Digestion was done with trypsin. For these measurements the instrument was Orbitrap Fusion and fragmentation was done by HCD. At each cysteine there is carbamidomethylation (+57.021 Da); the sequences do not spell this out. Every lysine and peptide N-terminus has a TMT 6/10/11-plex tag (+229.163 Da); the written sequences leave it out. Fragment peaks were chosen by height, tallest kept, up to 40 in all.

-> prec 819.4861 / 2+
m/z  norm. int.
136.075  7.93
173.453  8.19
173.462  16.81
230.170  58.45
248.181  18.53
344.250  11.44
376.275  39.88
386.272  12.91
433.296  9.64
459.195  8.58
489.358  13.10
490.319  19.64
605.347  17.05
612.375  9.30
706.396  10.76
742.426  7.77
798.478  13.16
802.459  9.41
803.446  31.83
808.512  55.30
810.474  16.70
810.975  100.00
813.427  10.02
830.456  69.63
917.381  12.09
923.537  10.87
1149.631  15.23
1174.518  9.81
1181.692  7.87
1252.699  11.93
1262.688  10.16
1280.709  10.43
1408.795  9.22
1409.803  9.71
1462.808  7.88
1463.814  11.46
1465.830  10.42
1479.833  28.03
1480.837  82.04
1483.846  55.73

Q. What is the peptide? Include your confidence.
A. RLSEDYGVLK [0.99]

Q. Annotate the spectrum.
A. 136.075 -> imm Y; 230.170 -> cleaved tag; 376.275 -> y1+; 386.272 -> b1+; 489.358 -> y2+; 802.459 -> a5+; 808.512 -> y5+; 810.474 -> precursor-H2O++; 810.975 -> precursor-NH3++; 813.427 -> b5-NH3+; 830.456 -> b5+; 923.537 -> y6+; 1252.699 -> y9+; 1262.688 -> b9+

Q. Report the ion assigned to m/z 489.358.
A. Peak at m/z 489.358, assigned y2+: the last 2 residues (LK), charge 1+.